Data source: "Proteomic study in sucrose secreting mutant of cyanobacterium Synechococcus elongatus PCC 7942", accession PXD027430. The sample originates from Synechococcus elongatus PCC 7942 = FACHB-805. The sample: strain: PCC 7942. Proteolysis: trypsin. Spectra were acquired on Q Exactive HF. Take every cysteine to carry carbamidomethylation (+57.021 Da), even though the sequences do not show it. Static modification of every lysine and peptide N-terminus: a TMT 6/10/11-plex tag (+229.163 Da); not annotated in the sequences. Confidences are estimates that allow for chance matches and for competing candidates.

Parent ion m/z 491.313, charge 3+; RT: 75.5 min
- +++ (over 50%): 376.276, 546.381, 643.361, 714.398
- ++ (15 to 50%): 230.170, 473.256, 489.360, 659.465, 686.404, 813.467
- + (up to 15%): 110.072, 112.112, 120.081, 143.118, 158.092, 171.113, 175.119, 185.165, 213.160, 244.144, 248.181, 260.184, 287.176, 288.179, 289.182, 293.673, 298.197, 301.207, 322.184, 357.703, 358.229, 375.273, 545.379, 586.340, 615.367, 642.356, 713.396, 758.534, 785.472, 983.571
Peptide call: AGDLGAVLGLK 99%
PTMs: only the fixed ones | Monoisotopic mass: 1470.9176 Da | Explained intensity: 90% | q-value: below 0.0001 | Organism: Synechococcus elongatus | Neutral mass: 1470.917 Da | Stretches of unproven order: none
Peak identities: 376.276 = y1 | 489.360 = y2 | 546.381 = y3 | 659.465 = y4 | 758.534 = y5 | 301.207 = b1 | 358.229 = b2 | 473.256 = b3 | 586.340 = b4 | 643.361 = b5 | 714.398 = b6 | 813.467 = b7 | 983.571 = b9 | 615.367 = a5 | 686.404 = a6 | 785.472 = a7 | 143.118 = internal LG-CO | 171.113 = internal LG | 185.165 = internal VL-CO | 213.160 = internal VL | 230.170 = cleaved tag